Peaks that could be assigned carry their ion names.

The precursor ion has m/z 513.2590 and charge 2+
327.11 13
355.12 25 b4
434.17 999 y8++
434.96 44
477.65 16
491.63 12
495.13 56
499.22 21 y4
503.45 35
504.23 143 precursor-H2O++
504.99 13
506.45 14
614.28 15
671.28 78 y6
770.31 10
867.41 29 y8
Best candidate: ASPVGDGNFR(+6.02) - 0.99
PTMs: a heavy SILAC label on R10
Precursor mass error: +0.1 ppm
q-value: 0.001
From protein: C2 domain-containing protein 5 (C2CD5, Q86YS7)
Position in protein: 851-860
Species: Homo sapiens
Precursor neutral mass: 1024.503 Da
Residues the ladder does not order: A1-S2, P3-V4, G5-D6, G7-R10

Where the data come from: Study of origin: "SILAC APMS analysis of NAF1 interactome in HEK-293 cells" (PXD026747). Derived from Homo sapiens. Affinity purification of GFP-tagged H/ACA RNP proteins (NAF1, NHP2, GAR1) from inducible HEK293 cells with SILAC labelling against control cells without the tagged protein. The aim is to map the interactome and the assembly intermediates of box H/ACA RNPs. Sample details: strain: Flp-In T-REx 293; material: cells; time: 3 h induction. enzyme=trypsin. Spectra from LTQ Orbitrap Elite. Fragments were measured at unit resolution, so match them within 0.5 m/z.